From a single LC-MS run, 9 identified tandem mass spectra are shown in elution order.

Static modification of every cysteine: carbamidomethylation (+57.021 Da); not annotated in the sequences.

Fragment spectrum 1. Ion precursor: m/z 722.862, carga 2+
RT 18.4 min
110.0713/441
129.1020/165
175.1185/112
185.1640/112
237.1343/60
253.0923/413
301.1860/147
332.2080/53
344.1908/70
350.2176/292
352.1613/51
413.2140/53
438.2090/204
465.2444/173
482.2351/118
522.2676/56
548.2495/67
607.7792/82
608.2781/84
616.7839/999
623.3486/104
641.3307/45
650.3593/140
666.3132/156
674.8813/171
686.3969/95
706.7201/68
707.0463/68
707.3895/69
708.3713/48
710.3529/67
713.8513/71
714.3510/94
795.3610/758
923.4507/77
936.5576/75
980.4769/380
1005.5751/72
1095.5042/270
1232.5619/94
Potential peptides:
1) IVHDGKPSEGSYR, probability 0.99
Modified residues: none | Elemental formula: C62H97N19O21 | Share of listed intensity explained: 79% | From protein: Ubiquitin carboxyl-terminal hydrolase 39 (USP39, Q53GS9) | Residues: 503-515 | Taxon: Homo sapiens
Peaks accounted for:
y1: 175.1185
y4: 482.2351
y7: 795.3610
y8: 923.4507
y9: 980.4769
y10: 1095.5042
y11: 1232.5619
y11 2+: 616.7839
y12 2+: 666.3132
b3: 350.2176
b4: 465.2444
b5: 522.2676
b6: 650.3593
y11-H2O 2+: 607.7792
b3-H2O: 332.2080
a2: 185.1640
p-H2O 2+: 713.8513
p-NH3 2+: 714.3510
int. VH: 237.1343
int. HD: 253.0923
int. VHD: 352.1613
int. HDGK: 438.2090
immonium H: 110.0713
y11-H2O 2+ iso1: 608.2781

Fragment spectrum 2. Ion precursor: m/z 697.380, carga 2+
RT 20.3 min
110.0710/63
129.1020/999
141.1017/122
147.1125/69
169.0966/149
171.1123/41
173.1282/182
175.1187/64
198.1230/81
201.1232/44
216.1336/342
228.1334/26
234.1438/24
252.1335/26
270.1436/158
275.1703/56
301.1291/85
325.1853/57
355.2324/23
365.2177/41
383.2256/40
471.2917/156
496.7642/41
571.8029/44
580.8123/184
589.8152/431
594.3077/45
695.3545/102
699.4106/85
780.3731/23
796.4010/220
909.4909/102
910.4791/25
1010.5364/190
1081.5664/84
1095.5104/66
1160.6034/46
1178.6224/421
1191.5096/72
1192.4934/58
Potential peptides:
1) SKPATLTTTSATSK, probability 0.99
Modified residues: none | Elemental formula: C58H104N16O23 | Share of listed intensity explained: 77% | From protein: BUB3-interacting and GLEBS motif-containing protein ZNF207 (ZNF207, O43670) | Residues: 349-362 | Taxon: Homo sapiens
Peaks accounted for:
y1: 147.1125
y2: 234.1438
y6: 594.3077
y7: 695.3545
y8: 796.4010
y9: 909.4909
y10: 1010.5364
y11: 1081.5664
y12: 1178.6224
y12 2+: 589.8152
b2: 216.1336
b12: 1160.6034
b12 2+: 580.8123
y1-H2O: 129.1020
y10-H2O 2+: 496.7642
b2-H2O: 198.1230
b12-H2O 2+: 571.8029
int. PA-CO: 141.1017
int. PA: 169.0966
int. PAT-H2O: 252.1335
int. PAT: 270.1436
int. PATL: 383.2256

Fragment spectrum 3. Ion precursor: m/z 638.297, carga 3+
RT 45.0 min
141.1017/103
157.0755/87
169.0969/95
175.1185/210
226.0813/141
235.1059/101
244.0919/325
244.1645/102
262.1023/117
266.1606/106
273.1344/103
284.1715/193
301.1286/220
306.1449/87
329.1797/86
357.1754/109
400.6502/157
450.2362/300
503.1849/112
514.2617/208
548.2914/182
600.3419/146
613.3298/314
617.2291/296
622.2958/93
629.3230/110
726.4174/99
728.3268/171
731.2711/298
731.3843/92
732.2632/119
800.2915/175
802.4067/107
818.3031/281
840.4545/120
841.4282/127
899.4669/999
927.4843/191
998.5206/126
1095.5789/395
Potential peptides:
1) HYSDNNSPASNIVTEHK, probability 0.99
Modified residues: none | Elemental formula: C80H121N25O30 | Share of listed intensity explained: 51% | From protein: Gametocyte-specific factor 1 (GTSF1, Q8WW33) | Residues: 125-141 | Taxon: Homo sapiens
Peaks accounted for:
y2: 284.1715
y4: 514.2617
y5: 613.3298
y6: 726.4174
y7: 840.4545
y8: 927.4843
y9: 998.5206
y10: 1095.5789
y10 2+: 548.2914
b2: 301.1286
b4: 503.1849
b5: 617.2291
b6: 731.2711
b7: 818.3031
y2-H2O: 266.1606
b7-H2O: 800.2915
b7-H2O 2+: 400.6502
a2: 273.1344
int. PA-CO: 141.1017
int. PA: 169.0969

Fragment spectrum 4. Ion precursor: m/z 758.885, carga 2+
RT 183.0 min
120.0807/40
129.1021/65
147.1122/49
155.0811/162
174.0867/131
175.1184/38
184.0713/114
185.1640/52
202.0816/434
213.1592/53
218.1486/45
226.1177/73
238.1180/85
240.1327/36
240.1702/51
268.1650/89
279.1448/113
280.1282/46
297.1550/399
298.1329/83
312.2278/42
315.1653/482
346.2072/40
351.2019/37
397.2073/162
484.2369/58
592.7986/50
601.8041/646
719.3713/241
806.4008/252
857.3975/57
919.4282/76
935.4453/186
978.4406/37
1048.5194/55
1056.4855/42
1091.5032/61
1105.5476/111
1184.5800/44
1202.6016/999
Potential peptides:
1) NSIPGIESPFEQAK, probability 0.99
Modified residues: none | Elemental formula: C67H105N17O23 | Share of listed intensity explained: 83% | From protein: X-ray repair cross-complementing protein 5 (XRCC5, P13010) | Residues: 22-35 | Taxon: Homo sapiens
Peaks accounted for:
y1: 147.1122
y2: 218.1486
y3: 346.2072
y6: 719.3713
y7: 806.4008
y8: 935.4453
y9: 1048.5194
y10: 1105.5476
y11: 1202.6016
y11 2+: 601.8041
b2: 202.0816
b3: 315.1653
y1-H2O: 129.1021
y11-H2O: 1184.5800
y11-H2O 2+: 592.7986
b2-H2O: 184.0713
b3-H2O: 297.1550
a2: 174.0867
int. PG: 155.0811
int. IPG: 268.1650
int. PGIE: 397.2073
int. PGIES: 484.2369
immonium F: 120.0807

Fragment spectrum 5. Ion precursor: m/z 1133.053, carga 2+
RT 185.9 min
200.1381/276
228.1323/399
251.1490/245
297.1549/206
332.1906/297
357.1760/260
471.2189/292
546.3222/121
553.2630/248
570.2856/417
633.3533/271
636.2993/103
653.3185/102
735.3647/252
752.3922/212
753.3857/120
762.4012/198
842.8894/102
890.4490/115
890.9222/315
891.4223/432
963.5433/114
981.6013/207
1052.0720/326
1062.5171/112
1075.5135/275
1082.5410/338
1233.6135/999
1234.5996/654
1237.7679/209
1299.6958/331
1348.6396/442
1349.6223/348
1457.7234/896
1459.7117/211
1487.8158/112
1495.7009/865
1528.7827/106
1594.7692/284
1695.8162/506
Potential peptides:
1) NLENVTVFNTNEQESTLGQK, probability 0.99
Modified residues: none | Elemental formula: C95H153N27O37 | Share of listed intensity explained: 49% | From protein: THO complex subunit 1 (THOC1, Q96FV9) | Residues: 182-201 | Taxon: Homo sapiens
Peaks accounted for:
y3: 332.1906
y5: 546.3222
y6: 633.3533
y7: 762.4012
y8: 890.4490
y11: 1234.5996
y12: 1348.6396
y13: 1495.7009
y14: 1594.7692
y15: 1695.8162
b2: 228.1323
b3: 357.1760
b4: 471.2189
b5: 570.2856
b5-NH3: 553.2630
b6-H2O: 653.3185
b7-H2O: 752.3922
b7-NH3: 753.3857
a2: 200.1381

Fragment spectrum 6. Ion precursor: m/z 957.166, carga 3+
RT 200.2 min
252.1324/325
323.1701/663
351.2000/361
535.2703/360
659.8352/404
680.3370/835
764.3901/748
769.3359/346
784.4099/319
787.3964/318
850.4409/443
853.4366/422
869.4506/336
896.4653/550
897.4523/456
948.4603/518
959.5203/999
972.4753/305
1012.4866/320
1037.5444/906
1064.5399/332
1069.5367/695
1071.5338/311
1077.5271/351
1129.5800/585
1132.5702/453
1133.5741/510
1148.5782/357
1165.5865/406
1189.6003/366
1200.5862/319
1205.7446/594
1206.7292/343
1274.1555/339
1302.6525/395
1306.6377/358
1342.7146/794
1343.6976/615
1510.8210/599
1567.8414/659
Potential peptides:
1) PPGAPGPPGPAPATHGPAPLSAQELSQEIK, probability 0.90
Modified residues: none | Elemental formula: C128H201N35O40 | Share of listed intensity explained: 45% | From protein: Integrator complex subunit 5 (INTS5, Q6P9B9) | Residues: 7-36 | Taxon: Homo sapiens
Peaks accounted for:
y10: 1132.5702
y12: 1342.7146
y14: 1510.8210
y15: 1567.8414
y15 2+: 784.4099
y23 2+: 1148.5782
y26 2+: 1274.1555
b3: 252.1324
b4: 323.1701
b11: 896.4653
b13: 1064.5399
b14: 1165.5865
b15: 1302.6525
b16 2+: 680.3370
b18 2+: 764.3901
b20 2+: 869.4506
b25 2+: 1133.5741

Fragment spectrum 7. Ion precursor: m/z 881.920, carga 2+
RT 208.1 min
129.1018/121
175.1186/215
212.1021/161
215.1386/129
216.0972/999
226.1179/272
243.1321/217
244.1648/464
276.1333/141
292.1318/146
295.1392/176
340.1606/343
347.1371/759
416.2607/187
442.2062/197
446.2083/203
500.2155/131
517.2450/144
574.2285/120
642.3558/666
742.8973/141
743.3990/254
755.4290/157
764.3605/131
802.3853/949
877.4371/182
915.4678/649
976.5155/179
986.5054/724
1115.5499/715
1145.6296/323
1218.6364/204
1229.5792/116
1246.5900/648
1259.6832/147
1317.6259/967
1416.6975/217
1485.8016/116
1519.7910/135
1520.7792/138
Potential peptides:
1) TNMVAMEAICPEGIAR, probability 0.99
Modified residues: only the fixed ones | Elemental formula: C72H123N21O24S3 | Share of listed intensity explained: 63% | From protein: Transcription factor Sp1 (SP1, P08047) | Residues: 746-761 | Taxon: Homo sapiens
Peaks accounted for:
y1: 175.1186
y4: 416.2607
y6: 642.3558
y7: 802.3853
y8: 915.4678
y9: 986.5054
y10: 1115.5499
y11: 1246.5900
y12: 1317.6259
y13: 1416.6975
b2: 216.0972
b3: 347.1371
b4: 446.2083
b5: 517.2450
b5-NH3: 500.2155

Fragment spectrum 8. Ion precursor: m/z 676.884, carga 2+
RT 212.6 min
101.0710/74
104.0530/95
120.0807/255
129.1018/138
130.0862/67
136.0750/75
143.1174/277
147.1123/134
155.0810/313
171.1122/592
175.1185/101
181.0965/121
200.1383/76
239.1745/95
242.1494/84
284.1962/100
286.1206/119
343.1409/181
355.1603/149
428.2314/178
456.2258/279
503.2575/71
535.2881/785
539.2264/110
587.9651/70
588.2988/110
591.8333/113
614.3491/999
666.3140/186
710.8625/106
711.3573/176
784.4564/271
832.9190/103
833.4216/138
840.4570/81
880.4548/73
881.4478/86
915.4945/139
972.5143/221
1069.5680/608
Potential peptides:
1) AVIPGMGIPEQLK, probability 0.99
Modified residues: none | Elemental formula: C61H105N15O17S | Share of listed intensity explained: 72% | From protein: pre-mRNA 3' end processing protein WDR33 (WDR33, Q9C0J8) | Residues: 439-451 | Taxon: Homo sapiens
Peaks accounted for:
y1: 147.1123
y5: 614.3491
y7: 784.4564
y8: 915.4945
y9: 972.5143
y10: 1069.5680
y10 2+: 535.2881
y11 2+: 591.8333
b2: 171.1122
b3: 284.1962
y1-H2O: 129.1018
y1-NH3: 130.0862
a2: 143.1174
int. PG: 155.0810
int. QL: 242.1494
int. PGM: 286.1206
int. PGMG: 343.1409
int. PEQ: 355.1603
int. PGMGI: 456.2258
immonium Q: 101.0710
immonium M: 104.0530

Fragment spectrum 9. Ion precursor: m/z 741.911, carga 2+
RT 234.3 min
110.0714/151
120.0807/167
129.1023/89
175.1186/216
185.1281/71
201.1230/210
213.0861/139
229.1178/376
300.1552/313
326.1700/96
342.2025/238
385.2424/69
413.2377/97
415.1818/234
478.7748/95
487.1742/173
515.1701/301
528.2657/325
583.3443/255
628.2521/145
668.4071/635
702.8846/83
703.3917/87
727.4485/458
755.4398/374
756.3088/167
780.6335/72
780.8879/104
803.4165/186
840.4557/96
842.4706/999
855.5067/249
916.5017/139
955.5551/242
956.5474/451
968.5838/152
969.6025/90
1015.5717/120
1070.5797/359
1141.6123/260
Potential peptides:
1) IDIADISSPPVLSR, probability 0.99
Modified residues: none | Elemental formula: C65H111N17O22 | Share of listed intensity explained: 55% | From protein: Integrator complex subunit 14 (INTS14, Q96SY0) | Residues: 257-270 | Taxon: Homo sapiens
Peaks accounted for:
y1: 175.1186
y6: 668.4071
y7: 755.4398
y8: 842.4706
y9: 955.5551
y10: 1070.5797
y11: 1141.6123
b2: 229.1178
b3: 342.2025
b4: 413.2377
b5: 528.2657
a2: 201.1230
a4: 385.2424
int. IA: 185.1281
int. DIA: 300.1552
int. DIAD: 415.1818

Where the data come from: Species: Homo sapiens. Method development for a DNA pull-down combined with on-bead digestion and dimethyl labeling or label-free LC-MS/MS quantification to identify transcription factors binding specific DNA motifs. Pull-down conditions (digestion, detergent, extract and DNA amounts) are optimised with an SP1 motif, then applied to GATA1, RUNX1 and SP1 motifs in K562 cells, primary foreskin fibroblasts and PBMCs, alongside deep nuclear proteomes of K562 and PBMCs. The sample: strain: K562; treatment: none (nuclear proteome); extract: nuclear extract, FASP digest; method: label-free, SAX fractionation; fraction: SAX pH 11. Fragmented using HCD.